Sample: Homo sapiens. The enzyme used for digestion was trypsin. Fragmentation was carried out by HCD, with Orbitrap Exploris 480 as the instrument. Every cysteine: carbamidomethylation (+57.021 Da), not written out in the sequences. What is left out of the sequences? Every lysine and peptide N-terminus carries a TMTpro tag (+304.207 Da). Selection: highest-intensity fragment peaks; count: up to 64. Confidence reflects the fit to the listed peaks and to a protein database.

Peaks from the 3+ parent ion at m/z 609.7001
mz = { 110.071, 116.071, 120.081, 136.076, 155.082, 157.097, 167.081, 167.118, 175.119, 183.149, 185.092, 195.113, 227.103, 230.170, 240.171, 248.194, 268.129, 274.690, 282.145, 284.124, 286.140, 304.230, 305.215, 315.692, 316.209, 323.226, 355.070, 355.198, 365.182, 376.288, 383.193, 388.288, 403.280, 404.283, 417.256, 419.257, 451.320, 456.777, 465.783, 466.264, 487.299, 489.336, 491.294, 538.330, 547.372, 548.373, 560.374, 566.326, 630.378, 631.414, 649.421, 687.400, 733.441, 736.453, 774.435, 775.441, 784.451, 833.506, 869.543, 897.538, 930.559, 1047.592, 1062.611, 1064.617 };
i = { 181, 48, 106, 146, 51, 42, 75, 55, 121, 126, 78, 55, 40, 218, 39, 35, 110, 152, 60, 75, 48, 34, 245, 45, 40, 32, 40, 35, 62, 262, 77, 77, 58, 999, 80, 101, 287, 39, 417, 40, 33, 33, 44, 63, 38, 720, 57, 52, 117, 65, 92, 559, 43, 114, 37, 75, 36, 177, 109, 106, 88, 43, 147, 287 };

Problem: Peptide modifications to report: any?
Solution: No, none to report.

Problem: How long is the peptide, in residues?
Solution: 12 residues long.

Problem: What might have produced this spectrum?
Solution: VPEGPIPPSTPK (confident)

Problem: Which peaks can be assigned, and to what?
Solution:
* 155.082 = internal GP
* 157.097 = internal PS-28
* 167.081 = internal PS-18
* 167.118 = internal PP-28
* 185.092 = internal PS
* 195.113 = internal PP
* 227.103 = internal PE
* 268.129 = internal PST-18
* 274.690 = y2^2+
* 282.145 = internal PPS
* 284.124 = internal PEG
* 286.140 = internal PST
* 305.215 = intact tag
* 316.209 = y3-18^2+
* 376.288 = a1
* 383.193 = internal PPST
* 404.283 = b1
* 417.256 = y5^2+
* 451.320 = y1
* 456.777 = y6-18^2+
* 465.783 = y6^2+
* 548.373 = y2
* 630.378 = b3
* 631.414 = y3-18
* 649.421 = y3
* 687.400 = b4
* 736.453 = y4
* 784.451 = b5
* 833.506 = y5
* 869.543 = a6
* 897.538 = b6
* 930.559 = y6

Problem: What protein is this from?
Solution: Beta-galactosidase (GLB1, P16278), residues 360 to 371.

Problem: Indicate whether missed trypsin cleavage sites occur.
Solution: Count: 0.

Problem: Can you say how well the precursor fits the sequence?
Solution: That is an error of -0.8 ppm, since the calculated m/z is 609.7006.